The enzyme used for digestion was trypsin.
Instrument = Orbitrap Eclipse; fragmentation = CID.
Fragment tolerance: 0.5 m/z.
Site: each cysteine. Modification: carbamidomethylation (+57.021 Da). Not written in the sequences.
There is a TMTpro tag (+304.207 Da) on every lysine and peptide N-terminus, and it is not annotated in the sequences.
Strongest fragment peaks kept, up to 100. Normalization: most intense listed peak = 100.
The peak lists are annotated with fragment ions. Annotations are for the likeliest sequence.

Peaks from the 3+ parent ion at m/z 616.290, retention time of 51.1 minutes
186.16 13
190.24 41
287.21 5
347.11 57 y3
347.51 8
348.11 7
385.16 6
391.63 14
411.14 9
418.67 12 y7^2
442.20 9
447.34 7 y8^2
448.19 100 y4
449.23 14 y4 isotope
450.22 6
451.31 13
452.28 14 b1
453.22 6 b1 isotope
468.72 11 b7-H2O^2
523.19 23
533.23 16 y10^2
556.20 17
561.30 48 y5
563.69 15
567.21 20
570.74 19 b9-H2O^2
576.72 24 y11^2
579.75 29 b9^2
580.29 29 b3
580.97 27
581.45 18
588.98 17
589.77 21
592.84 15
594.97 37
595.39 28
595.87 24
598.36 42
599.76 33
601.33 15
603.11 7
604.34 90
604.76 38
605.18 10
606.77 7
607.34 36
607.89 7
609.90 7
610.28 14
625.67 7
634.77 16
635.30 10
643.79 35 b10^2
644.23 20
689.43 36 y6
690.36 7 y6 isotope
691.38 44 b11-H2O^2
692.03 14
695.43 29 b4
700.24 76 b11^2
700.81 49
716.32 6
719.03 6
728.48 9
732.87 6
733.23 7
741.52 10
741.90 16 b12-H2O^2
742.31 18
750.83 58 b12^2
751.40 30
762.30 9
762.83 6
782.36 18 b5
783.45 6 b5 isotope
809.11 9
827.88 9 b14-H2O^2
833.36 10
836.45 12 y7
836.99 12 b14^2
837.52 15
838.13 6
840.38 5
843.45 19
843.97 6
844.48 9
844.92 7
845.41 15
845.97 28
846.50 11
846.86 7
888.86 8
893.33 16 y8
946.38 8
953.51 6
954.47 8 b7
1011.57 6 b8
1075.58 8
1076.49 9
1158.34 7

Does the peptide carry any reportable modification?
Yes, the peptide bears oxidation on M9.

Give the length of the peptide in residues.
A total of 15 residues.

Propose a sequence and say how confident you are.
FAGDSGDGM[+15.9949]QLTGDR (secure, 99%)

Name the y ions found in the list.
y3, y4, y5, y6, y7, y8, y10 and y11.

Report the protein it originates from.
2-oxoacid:acceptor oxidoreductase subunit alpha (J4032_03500, A0ABY3WG69), residues 46 to 60 (shared; other genes: 1).

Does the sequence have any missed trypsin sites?
Zero missed sites.